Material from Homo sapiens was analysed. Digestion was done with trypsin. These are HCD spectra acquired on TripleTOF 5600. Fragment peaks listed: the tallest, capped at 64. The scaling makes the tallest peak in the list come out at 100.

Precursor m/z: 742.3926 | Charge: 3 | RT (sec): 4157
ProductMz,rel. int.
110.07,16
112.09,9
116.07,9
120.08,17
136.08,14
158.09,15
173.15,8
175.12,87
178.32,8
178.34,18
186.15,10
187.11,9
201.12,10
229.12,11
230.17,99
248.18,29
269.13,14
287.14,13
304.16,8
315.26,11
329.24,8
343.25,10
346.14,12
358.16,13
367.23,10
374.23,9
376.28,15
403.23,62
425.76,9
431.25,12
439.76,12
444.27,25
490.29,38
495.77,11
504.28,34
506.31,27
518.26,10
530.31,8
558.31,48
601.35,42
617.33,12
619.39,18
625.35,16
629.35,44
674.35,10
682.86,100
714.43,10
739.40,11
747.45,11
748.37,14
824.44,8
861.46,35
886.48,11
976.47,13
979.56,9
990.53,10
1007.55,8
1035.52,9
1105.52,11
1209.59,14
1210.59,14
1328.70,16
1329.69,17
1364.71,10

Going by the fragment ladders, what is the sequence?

A precursor at m/z 742.3926 with charge 3+ means a neutral mass of 2224.156 Da.

y series, read from the C-terminus, beginning at water plus a proton (19.018):
y1 175.12: +156.10 = R
y2 304.16: +129.04 = E
y3 403.23: +99.07 = V
y4 518.26: +115.03 = D
y5 617.33: +99.07 = V
y6 748.37: +131.04 = M
y7 861.46: +113.09 = L/I
y8 976.47: +115.01 = D
y9 1105.52: +129.05 = E
Beyond the last y ion, up to the whole peptide (MH+): 1119.64 = a stretch of undetermined residues

b fragments, read from the N-terminus, starting with one proton (1.007):
b1 367.23: +366.22 = H with the terminal +229.16
b? 1007.55: +640.32 = a stretch of undetermined residues
b? 1364.71: +357.16 = a stretch of undetermined residues

Between the cleavages of b 1007.55 and y 1105.52, by the precursor mass: 113.10 = L/I

That gives [TMT6plex]-H[gap 640.32]LEDLMVDVER; these steps do not settle the rest. L is written for L/I.

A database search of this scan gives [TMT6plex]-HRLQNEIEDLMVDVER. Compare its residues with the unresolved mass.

The gap of 640.32 is RLQNE, calculated 640.329.
Its calculated mass is 2224.147 Da, and the precursor gives 2224.156.

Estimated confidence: 0.99
Fragment ions: {"175.12": "y1", "304.16": "y2", "403.23": "y3", "518.26": "y4", "617.33": "y5", "748.37": "y6", "861.46": "y7", "976.47": "y8", "1105.52": "y9", "367.23": "b1", "439.76": "b5 2+", "1007.55": "b6", "504.28": "b6 2+", "625.35": "b8 2+", "1364.71": "b9", "682.86": "b9 2+", "739.40": "b10 2+", "158.09": "y1-NH3", "287.14": "y2-NH3", "506.31": "b2-NH3", "619.39": "b3-NH3", "747.45": "b4-NH3", "374.23": "b4-NH3 2+", "431.25": "b5-NH3 2+", "990.53": "b6-NH3", "495.77": "b6-NH3 2+", "674.35": "b9-NH3 2+", "979.56": "a6", "201.12": "internal-DL-CO", "229.12": "internal-DL", "346.14": "internal-MVD", "358.16": "internal-IED", "110.07": "immonium H", "112.09": "immonium R-NH3", "230.17": "whole tag"}